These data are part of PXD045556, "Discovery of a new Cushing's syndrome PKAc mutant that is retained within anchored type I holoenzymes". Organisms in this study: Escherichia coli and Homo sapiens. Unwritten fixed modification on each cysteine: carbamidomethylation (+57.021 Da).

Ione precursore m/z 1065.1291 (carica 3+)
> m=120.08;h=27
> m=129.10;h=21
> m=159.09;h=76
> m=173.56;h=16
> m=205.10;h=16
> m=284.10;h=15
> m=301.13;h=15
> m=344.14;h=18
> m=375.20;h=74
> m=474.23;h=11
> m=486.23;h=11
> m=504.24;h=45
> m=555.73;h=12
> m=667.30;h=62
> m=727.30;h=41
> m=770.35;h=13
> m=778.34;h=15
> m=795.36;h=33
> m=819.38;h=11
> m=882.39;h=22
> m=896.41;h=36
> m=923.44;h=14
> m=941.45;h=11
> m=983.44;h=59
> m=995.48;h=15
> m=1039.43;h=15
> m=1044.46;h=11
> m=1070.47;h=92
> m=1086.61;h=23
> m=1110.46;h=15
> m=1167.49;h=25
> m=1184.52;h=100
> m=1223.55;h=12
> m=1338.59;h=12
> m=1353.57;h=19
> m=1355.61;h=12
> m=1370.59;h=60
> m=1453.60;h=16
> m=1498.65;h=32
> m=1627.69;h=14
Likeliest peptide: FGSS[Phospho]ISGSHVAIDDIEGAWNSSTQYEGGNK
Confidence in the match: long shot
Other possibilities: FGSSIS[Phospho]GSHVAIDDIEGAWNSSTQYEGGNK [long shot]; FGSSISGS[Phospho]HVAIDDIEGAWNSSTQYEGGNK [long shot]; FGS[Phospho]SISGSHVAIDDIEGAWNSSTQYEGGNK [long shot]
The fragments leave the site open.
Measured neutral mass: 3192.365 Da
Fragment annotation, taking the likeliest candidate: 120.08 immonium F, 129.10 y1-H2O, 159.09 immonium W, 205.10 b2, 301.13 internal-WN, 344.14 internal-IDD, 375.20 y4, 474.23 b5-H3PO4, 486.23 y5-H2O, 504.24 y5, 555.73 b11^2, 667.30 y6, 727.30 b14^2, 778.34 y7-NH3, 795.36 y7, 896.41 y8, 941.45 b10-H3PO4, 983.44 y9, 1039.43 b10, 1070.47 y10, 1110.46 b11, 1167.49 y11-NH3, 1184.52 y11, 1223.55 b12, 1353.57 y12-NH3, 1355.61 b14-H3PO4, 1370.59 y12, 1453.60 b14, 1498.65 y14, 1627.69 y15